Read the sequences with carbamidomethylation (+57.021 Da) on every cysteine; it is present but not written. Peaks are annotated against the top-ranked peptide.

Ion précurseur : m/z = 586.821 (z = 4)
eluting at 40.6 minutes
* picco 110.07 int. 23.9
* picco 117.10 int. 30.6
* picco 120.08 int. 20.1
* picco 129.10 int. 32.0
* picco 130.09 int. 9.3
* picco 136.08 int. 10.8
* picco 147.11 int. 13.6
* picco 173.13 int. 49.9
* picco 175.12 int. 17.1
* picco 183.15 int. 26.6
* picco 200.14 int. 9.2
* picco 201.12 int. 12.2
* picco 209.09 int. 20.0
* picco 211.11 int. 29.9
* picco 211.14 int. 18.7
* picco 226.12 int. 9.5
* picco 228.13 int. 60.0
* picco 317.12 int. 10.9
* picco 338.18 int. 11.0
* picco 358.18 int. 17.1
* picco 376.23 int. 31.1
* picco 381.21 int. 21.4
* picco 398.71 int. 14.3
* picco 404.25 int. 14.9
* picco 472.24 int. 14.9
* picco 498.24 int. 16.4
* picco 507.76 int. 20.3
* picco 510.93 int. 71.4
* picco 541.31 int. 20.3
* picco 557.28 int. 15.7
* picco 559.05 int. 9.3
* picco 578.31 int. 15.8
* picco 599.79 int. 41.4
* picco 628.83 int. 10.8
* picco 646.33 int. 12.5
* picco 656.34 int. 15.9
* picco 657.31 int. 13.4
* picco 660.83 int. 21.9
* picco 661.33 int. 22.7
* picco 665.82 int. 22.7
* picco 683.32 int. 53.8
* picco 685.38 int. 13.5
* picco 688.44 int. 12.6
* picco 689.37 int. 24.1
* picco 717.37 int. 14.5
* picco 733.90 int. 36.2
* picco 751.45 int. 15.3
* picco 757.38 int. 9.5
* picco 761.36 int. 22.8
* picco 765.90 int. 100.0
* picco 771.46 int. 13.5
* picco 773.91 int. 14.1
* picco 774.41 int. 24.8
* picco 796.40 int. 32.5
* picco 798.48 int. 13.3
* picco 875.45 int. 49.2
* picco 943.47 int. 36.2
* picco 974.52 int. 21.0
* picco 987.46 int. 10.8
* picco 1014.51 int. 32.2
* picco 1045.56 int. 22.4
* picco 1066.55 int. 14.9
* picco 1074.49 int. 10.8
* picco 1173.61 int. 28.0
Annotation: 147.11 [y1 +K]; 404.25 [y4 +SVA]; 541.31 [y5 +H]; 751.45 [y7 +PL]; 376.23 [y7^2+]; 1066.55 [y10 +AED]; 773.91 [y14^2+]; 685.38 [b6]; 798.48 [b7 +I]; 129.10 [y1-H2O]; 130.09 [y1-NH3]; 200.14 [y2-H2O]; 201.12 [y2-NH3]; 110.07 [immonium H]; 120.08 [immonium F]; 774.41 [y14^2+ iso1]
Match: LTDKINIPFHVAEDPLHSVAK
Conf.: 90%
Could also be: none
Modifications: none
Explained intensity: 19%
From protein: Cell shape-determining protein MreB (mreB, A0A0S3ULS5)
Residues: 315-335
Taxon: Prevotella intermedia
Observed mass: 2343.255 Da
Likely also present: VQPLM[+15.9949]QAVWTHLYR (3+, m/z 586.64): 175.12 [y1]; 228.13 [b2]; 338.18 [y2]; 689.37 [y5]; 875.45 [y6]; 974.52 [y7]; 1045.56 [y8]; 1173.61 [y9]

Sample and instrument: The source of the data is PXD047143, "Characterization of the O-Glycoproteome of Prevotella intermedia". Species of origin: Prevotella intermedia ATCC 25611 = DSM 20706. Sample conditions: strain: ATCC 25611. Proteins were proteolysed with trypsin. Analysis was carried out on Orbitrap Fusion Lumos.